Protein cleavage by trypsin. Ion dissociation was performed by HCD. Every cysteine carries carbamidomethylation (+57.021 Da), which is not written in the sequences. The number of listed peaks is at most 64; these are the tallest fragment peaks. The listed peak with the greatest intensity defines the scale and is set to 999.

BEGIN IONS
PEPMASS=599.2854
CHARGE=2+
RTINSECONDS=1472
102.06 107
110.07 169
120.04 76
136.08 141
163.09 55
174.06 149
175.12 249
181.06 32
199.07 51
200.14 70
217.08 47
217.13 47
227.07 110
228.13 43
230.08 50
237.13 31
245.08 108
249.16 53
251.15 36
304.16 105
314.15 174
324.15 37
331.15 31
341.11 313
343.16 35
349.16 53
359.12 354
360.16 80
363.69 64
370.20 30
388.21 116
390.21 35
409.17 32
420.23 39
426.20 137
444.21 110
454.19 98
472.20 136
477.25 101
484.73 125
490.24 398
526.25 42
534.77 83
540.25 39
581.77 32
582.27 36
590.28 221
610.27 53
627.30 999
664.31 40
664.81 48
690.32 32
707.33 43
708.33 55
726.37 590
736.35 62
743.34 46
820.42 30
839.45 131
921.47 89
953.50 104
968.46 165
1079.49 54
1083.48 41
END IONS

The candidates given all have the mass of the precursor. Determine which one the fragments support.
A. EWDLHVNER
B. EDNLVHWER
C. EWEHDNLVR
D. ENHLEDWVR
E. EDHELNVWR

Result: B, EDNLVHWER. Counting the matched b and y ions gives 3 for A, 16 for B, 2 for C, 2 for D and 5 for E.

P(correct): 99%
Annotated peaks: a1 = 102.06, imm H = 110.07, y1 = 175.12, internal NL-CO = 200.14, a2 = 217.08, b2-H2O = 227.07, internal NL = 228.13, internal DN = 230.08, internal VH = 237.13, b2 = 245.08, y2 = 304.16, y4 2+ = 314.15, internal HW = 324.15, b3-H2O = 341.11, internal DNL = 343.16, b3 = 359.12, y5 2+ = 363.69, y6 2+ = 420.23, a4 = 444.21, b4-H2O = 454.19, b4 = 472.20, y7 2+ = 477.25, y3 = 490.24, y8-NH3 2+ = 526.25, y8 2+ = 534.77, precursor-H2O 2+ = 590.28, y4-NH3 = 610.27, y4 = 627.30, b6-H2O = 690.32, b6 = 708.33, y5 = 726.37, y6 = 839.45, y7 = 953.50